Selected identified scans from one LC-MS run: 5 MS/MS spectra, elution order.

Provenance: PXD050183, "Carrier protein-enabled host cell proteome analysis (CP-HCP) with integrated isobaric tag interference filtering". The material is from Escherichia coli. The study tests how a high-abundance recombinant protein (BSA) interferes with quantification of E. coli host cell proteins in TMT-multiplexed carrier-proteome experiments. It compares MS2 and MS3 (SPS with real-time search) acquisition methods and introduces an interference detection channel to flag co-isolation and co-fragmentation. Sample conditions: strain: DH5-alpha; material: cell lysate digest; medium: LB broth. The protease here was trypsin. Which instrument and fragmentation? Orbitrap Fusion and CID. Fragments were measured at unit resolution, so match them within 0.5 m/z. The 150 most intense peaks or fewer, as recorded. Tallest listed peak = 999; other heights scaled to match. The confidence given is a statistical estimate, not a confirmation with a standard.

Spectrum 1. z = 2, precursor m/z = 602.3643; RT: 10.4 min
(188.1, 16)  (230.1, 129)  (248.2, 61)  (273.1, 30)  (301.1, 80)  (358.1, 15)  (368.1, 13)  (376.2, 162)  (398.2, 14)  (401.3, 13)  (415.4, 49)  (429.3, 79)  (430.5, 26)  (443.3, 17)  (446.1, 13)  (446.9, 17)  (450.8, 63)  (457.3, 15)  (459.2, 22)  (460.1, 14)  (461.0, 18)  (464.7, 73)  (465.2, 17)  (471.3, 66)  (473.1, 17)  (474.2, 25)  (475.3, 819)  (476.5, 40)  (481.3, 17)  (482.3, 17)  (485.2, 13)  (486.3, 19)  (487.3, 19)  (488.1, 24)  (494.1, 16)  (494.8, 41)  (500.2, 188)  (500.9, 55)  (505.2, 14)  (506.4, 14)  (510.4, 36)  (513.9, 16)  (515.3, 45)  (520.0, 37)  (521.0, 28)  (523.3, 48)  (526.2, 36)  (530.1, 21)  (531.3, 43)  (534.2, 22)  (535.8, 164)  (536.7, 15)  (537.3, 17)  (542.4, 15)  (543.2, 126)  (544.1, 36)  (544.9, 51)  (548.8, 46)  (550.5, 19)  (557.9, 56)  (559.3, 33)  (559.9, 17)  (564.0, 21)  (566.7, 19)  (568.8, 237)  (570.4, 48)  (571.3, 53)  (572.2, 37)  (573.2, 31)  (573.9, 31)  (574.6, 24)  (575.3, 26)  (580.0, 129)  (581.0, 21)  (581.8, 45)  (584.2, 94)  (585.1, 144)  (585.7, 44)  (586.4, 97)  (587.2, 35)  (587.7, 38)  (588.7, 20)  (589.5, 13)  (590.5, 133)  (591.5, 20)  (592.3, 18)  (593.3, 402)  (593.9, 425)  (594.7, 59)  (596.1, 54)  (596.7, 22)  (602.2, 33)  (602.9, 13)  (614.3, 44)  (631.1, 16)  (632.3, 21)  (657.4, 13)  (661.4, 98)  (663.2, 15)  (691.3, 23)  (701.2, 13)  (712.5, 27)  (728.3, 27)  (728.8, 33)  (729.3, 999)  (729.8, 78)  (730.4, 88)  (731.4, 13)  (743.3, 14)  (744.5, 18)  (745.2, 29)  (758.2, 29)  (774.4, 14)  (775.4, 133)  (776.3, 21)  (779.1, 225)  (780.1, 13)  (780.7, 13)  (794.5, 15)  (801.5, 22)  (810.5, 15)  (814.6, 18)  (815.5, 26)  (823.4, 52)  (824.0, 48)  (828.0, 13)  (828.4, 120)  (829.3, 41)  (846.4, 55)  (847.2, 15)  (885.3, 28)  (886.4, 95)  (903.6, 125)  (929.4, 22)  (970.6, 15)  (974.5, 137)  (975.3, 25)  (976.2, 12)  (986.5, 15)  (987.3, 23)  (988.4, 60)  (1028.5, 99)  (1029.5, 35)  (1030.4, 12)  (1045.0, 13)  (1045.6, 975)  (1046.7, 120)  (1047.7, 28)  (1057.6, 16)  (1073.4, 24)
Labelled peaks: y1 at 376.2; y2 at 475.3; y3 at 590.5; y4 at 661.4; y5 at 775.4; y6 at 903.6; b1 at 301.1; b2 at 429.3; b3 at 543.2; b4 at 614.3; b5 at 729.3; b6 at 828.4; y6-NH3 at 886.4; b3-NH3 at 526.2; a1 at 273.1; a3 at 515.3; p-H2O++ at 593.9; b2 M+1 at 430.5; y2 M+1 at 476.5; b3 M+1 at 544.1; y3 M+1 at 591.5; y5 M+1 at 776.3; b6 M+1 at 829.3
Best match: [TMT6plex]-AQNADVK[TMT6plex] - 99%
Calculated monoisotopic mass: 1202.7025 Da
Intensity explained: 37%
Protein match: Chorismate synthase (aroC, P63610)
Location: 349-355
Taxon: Escherichia coli

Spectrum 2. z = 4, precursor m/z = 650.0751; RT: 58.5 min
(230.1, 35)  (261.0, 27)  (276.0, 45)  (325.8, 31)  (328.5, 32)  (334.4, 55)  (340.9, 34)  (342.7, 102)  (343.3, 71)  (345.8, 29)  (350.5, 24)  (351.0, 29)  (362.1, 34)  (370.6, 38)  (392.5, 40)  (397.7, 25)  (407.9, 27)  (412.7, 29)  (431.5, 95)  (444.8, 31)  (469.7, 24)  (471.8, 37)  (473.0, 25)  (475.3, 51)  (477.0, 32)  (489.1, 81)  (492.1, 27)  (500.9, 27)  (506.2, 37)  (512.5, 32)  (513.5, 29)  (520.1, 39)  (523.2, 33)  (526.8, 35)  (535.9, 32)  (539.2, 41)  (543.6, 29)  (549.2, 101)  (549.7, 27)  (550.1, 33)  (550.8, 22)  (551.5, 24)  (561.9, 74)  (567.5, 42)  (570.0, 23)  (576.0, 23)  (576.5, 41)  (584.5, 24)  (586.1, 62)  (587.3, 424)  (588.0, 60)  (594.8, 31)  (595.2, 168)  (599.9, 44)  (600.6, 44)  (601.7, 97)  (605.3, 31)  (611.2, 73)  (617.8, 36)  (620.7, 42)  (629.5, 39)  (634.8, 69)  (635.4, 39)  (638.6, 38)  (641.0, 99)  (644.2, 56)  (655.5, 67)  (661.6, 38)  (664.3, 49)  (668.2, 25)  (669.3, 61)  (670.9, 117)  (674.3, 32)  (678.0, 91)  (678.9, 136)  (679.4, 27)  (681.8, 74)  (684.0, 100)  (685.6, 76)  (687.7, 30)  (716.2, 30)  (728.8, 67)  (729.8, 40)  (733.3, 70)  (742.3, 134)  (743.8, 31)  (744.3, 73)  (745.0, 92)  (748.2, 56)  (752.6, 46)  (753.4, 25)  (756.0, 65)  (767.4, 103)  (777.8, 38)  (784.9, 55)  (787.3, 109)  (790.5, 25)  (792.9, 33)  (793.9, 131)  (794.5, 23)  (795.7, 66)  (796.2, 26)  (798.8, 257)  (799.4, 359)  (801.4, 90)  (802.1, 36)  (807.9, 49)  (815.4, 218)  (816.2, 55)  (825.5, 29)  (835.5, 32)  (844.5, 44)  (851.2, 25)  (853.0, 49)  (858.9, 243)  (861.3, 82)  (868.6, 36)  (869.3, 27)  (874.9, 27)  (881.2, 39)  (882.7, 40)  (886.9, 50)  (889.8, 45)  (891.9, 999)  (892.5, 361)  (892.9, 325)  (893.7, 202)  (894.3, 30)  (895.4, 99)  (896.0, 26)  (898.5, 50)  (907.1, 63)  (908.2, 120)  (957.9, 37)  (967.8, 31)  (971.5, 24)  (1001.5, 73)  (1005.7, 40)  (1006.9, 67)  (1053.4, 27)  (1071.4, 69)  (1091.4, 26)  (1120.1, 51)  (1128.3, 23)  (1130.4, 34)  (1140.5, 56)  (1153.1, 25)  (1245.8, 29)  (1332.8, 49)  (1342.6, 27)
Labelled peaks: y12++ at 742.3; y13++ at 799.4; y14++ at 891.9; y14+++ at 595.2; b3 at 587.3; b4++ at 342.7; b5 at 815.4; b12++ at 858.9; a5 at 787.3; y11++ or b9++ at 678.0; b5 M+1 at 816.2
Best match: [TMT6plex]-ENNPMWIQLHSHLDDSLYR - 95%
Calculated monoisotopic mass: 2596.2695 Da
Intensity explained: 28%
Protein match: Uxu operon transcriptional regulator (uxuR, P39161)
Location: 176-194
Taxon: Escherichia coli

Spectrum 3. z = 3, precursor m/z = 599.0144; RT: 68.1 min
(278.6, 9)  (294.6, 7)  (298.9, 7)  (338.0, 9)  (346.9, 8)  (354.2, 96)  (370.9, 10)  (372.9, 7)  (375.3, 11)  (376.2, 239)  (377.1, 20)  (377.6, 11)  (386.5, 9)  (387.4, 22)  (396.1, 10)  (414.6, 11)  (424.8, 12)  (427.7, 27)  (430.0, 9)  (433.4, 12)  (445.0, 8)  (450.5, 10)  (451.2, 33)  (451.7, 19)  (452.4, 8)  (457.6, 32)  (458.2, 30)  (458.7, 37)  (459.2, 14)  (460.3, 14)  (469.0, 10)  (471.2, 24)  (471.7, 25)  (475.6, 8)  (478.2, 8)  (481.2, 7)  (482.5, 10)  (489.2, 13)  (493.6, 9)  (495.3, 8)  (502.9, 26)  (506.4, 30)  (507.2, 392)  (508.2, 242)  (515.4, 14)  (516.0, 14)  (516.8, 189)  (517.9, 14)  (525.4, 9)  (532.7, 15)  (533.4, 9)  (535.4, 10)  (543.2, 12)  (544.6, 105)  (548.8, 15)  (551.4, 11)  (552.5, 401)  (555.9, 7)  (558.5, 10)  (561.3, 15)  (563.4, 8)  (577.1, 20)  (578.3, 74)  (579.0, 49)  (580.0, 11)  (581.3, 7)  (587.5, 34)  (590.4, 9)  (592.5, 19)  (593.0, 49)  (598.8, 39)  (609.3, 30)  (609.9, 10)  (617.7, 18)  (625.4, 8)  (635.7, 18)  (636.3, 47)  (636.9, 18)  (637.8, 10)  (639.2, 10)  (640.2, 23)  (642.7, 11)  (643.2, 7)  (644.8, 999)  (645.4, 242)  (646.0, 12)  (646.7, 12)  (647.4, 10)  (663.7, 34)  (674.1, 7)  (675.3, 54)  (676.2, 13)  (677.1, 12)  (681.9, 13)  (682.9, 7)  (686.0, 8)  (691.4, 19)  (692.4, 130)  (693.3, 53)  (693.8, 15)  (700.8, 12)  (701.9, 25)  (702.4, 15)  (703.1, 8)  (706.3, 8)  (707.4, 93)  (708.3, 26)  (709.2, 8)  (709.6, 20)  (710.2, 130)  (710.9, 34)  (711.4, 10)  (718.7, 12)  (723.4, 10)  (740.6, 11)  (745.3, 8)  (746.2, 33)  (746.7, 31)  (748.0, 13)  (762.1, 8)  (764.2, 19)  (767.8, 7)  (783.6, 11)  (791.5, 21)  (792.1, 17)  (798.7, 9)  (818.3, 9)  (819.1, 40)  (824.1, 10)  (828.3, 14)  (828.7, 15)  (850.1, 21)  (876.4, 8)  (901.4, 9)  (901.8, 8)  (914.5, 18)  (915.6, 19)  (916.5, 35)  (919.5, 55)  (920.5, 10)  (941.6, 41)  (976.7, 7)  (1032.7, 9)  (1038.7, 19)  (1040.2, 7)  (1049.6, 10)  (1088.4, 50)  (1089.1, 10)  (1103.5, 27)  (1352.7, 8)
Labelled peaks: y1 at 376.2; y2 at 507.2; y3 at 578.3; y4 at 692.4; y7++ at 502.9; y10++ at 645.4; b2 at 506.4; b5 at 791.5; b6 at 919.5; b7++ at 516.8; b8 at 1103.5; b8++ at 552.5; b9++ at 609.3; b10++ at 644.8; b11++ at 710.2; y4-NH3 at 675.3; b6-H2O++ at 451.2; y8-H2O++ or y8-NH3++ at 544.6; y1 M+1 at 377.1; y4-NH3 M+1 at 676.2; y4 M+1 at 693.3; b6 M+1 at 920.5
Best match: [TMT6plex]-IYSPTQLANAMK[TMT6plex] - 99%
Calculated monoisotopic mass: 1794.0115 Da
Intensity explained: 58%
Protein match: Antitoxin HipB (hipB, P23873)
Location: 7-18
Taxon: Escherichia coli

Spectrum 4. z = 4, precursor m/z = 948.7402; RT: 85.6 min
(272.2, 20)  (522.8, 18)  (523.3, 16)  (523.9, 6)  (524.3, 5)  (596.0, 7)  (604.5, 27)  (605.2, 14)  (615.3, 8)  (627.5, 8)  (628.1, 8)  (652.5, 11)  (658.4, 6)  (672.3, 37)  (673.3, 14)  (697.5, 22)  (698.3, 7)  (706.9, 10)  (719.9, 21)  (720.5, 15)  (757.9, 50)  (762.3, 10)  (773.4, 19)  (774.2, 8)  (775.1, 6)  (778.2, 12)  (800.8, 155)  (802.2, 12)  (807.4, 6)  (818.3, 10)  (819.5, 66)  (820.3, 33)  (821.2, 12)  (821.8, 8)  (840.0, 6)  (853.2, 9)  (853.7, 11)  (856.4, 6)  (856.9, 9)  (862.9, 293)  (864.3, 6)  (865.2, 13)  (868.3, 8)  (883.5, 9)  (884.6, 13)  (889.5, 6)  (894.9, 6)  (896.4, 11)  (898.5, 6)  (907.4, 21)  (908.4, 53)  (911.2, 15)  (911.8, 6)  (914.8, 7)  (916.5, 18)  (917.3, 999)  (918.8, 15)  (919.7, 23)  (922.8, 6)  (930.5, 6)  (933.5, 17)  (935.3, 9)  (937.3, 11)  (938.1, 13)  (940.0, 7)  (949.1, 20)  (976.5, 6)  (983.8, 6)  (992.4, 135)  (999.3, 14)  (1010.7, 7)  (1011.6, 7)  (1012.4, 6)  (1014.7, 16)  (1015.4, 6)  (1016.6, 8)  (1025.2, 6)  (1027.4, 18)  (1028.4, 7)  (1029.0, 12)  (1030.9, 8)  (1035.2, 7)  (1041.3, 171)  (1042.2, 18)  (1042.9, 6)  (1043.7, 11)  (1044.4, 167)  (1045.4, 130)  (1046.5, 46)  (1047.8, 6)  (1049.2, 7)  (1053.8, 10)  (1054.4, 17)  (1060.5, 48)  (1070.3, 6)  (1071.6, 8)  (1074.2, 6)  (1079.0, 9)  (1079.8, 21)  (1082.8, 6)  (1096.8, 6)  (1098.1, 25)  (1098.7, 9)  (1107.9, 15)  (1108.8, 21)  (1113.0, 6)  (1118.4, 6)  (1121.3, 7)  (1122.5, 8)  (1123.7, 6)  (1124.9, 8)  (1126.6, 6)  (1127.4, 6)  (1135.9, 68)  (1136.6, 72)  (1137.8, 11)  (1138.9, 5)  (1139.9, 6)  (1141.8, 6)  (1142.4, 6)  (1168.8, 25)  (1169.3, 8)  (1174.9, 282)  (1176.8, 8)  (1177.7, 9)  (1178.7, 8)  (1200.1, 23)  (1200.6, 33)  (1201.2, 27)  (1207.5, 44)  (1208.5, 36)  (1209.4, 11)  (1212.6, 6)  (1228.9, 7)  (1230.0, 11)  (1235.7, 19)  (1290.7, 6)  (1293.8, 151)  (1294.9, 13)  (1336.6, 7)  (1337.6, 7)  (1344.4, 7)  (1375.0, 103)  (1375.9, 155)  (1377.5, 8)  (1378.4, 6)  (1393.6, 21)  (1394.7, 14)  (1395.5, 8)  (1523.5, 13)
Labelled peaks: y6 at 672.3; y7 at 819.5; y9 at 1044.4; y10 at 1207.5; y10++ at 604.5; y12 at 1393.6; b15+++ at 719.9; b17++ at 1200.1; b17+++ at 800.8; b19+++ at 862.9; b20++ at 1375.0; b20+++ at 917.3; b23+++ at 1041.3; y6 M+1 at 673.3; y7 M+1 at 820.3; y9 M+1 at 1045.4; y10 M+1 at 1208.5; y12 M+1 at 1394.7
Best match: [TMT6plex]-VK[TMT6plex]PIRDEDGLAIDFEIEGEYPQFGNNDPR - 90%
Calculated monoisotopic mass: 3790.9208 Da
Intensity explained: 50%
Protein match: Formate acetyltransferase 1 (pflB, P09373)
Location: 545-573
Taxon: Escherichia coli

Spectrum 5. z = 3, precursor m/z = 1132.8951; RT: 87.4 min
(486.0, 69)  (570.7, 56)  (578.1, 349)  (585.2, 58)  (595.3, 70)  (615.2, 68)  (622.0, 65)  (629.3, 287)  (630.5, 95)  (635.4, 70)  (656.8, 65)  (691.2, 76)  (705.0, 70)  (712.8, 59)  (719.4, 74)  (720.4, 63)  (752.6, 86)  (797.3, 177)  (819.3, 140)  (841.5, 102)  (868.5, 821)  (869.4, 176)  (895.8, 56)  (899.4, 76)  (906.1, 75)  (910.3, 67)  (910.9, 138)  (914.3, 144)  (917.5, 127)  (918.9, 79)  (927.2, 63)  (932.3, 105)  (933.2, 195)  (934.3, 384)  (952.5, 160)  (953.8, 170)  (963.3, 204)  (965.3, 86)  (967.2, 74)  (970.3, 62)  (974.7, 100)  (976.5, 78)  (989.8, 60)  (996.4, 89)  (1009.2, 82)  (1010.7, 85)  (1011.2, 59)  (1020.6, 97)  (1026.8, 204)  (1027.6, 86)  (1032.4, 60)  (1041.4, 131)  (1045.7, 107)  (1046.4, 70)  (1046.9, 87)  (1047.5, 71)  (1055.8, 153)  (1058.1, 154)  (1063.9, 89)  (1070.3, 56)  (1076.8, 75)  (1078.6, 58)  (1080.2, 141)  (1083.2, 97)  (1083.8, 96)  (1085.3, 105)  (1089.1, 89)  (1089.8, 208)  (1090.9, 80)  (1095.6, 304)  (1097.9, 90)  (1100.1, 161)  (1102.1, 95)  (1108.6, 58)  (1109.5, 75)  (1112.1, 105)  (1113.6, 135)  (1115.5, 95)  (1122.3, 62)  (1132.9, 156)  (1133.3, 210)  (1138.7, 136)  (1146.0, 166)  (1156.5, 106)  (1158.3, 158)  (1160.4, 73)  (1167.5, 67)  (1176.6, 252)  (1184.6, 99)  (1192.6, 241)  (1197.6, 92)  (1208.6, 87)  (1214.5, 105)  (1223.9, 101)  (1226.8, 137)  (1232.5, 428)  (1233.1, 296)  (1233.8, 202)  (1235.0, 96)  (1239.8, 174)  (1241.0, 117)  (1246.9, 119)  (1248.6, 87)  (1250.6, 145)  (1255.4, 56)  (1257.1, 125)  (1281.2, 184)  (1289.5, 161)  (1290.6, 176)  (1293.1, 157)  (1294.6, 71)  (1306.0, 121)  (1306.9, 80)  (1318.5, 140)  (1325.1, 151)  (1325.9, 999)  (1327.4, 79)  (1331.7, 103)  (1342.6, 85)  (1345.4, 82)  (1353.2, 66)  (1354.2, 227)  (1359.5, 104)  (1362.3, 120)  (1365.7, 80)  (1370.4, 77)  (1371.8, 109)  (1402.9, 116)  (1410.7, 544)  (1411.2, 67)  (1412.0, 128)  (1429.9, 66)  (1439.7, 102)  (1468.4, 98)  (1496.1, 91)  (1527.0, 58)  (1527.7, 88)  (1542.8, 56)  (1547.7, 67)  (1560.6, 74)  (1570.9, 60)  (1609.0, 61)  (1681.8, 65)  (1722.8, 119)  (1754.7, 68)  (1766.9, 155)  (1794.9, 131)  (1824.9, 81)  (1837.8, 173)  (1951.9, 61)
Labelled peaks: y6 at 578.1; y7 at 691.2; y9 at 819.3; y10 at 933.2; y11 at 1046.4; y14 at 1359.5; b5 at 629.3; b7 at 797.3; b8 at 868.5; b9 at 965.3; b11 at 1192.6; b17 at 1766.9; b18 at 1837.8; b24++ at 1232.5; b25++ at 1289.5; b26++ at 1325.1; b28++ at 1410.7; b18-H2O++ at 910.3; b8 M+1 at 869.4
Best match: [TMT6plex]-AAGEAPAAPQVTAEDASASLAELLNAGLGGSDNE - 90%
Calculated monoisotopic mass: 3395.6531 Da
Intensity explained: 23%
Protein match: DNA-directed RNA polymerase subunit beta' (rpoC, P0A8T8)
Location: 1374-1407
Taxon: Escherichia coli